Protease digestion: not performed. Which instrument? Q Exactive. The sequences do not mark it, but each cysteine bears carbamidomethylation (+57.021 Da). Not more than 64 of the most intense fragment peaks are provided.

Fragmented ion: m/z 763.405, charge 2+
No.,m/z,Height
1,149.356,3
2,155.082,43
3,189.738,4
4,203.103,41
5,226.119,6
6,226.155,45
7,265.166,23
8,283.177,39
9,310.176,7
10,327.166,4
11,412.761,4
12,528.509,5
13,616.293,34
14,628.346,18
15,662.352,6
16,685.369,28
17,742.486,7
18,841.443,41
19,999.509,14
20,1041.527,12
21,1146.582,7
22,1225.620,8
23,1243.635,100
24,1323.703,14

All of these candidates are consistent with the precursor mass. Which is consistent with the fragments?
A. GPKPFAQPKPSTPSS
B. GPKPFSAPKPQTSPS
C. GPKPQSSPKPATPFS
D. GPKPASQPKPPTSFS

The answer is B, GPKPFSAPKPQTSPS. The b and y ions that match come to 5 for A, 11 for B, 4 for C and 4 for D.

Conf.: almost certain
Annotated peaks:
* 155.082 = b2
* 203.103 = y2
* 226.119 = int(PQ)
* 226.155 = int(PK)
* 265.166 = b3-H2O
* 283.177 = b3
* 327.166 = int(PQT)
* 616.293 = y6
* 628.346 = int(PKPFSA)
* 662.352 = b13++
* 685.369 = b7
* 841.443 = y8
* 999.509 = y10
* 1146.582 = y11
* 1225.620 = y12-H2O
* 1243.635 = y12
* 1323.703 = b13